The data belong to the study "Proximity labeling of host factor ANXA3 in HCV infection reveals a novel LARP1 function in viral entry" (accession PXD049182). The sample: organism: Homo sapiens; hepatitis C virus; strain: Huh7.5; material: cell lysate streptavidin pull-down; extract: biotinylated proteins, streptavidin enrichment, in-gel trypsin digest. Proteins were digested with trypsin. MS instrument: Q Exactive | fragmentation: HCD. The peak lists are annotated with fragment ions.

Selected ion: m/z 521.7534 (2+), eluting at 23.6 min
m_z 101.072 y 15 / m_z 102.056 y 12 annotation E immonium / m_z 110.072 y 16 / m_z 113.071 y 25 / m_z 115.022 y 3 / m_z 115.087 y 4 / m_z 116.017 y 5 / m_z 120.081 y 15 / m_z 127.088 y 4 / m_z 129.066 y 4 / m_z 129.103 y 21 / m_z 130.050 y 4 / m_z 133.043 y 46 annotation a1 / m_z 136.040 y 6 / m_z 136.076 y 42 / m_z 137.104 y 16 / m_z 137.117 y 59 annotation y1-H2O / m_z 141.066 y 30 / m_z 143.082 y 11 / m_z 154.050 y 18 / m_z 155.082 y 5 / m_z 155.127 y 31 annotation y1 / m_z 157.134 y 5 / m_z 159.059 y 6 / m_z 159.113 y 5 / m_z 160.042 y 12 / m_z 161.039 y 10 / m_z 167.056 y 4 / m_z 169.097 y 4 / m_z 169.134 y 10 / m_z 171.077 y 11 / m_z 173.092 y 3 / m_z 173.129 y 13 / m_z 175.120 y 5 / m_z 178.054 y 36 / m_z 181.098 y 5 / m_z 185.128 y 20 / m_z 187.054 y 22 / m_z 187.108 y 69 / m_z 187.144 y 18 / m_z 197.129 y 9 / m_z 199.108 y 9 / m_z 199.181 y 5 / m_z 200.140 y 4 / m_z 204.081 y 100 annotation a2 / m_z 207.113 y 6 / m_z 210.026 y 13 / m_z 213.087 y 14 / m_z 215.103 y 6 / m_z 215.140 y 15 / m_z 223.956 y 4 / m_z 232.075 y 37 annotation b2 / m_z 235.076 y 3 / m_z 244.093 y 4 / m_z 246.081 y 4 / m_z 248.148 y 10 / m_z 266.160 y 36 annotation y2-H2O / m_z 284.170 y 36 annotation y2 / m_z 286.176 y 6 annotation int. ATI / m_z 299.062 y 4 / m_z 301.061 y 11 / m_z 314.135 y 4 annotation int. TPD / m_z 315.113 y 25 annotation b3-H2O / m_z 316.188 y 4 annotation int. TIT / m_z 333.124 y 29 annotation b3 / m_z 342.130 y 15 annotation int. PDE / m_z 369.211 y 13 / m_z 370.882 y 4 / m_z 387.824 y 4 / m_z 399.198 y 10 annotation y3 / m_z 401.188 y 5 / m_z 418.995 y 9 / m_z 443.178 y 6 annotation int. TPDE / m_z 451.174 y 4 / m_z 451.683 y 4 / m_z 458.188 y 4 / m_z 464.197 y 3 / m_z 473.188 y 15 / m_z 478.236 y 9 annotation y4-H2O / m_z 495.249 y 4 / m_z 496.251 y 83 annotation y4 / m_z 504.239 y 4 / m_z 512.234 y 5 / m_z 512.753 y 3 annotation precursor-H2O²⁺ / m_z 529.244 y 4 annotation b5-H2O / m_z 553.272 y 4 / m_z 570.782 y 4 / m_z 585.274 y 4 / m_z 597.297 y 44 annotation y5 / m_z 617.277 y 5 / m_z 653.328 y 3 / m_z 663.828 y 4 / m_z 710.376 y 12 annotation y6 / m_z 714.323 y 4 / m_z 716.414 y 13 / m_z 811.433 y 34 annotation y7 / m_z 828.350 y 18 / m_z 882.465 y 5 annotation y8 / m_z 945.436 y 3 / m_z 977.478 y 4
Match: C[Carbamidomethyl]ATITPDEK[Label:13C(6)15N(2)] (very strong, 99%)
PTMs: carbamidomethylation on C1 and a heavy SILAC label on K9
Calculated mass: 1041.4892 Da
Error: +2.9 ppm
Explained intensity: 46%
Protein match: Isocitrate dehydrogenase [NADP] cytoplasmic (IDH1, O75874)
Residues: 73-81
Residues whose order the peaks leave open: none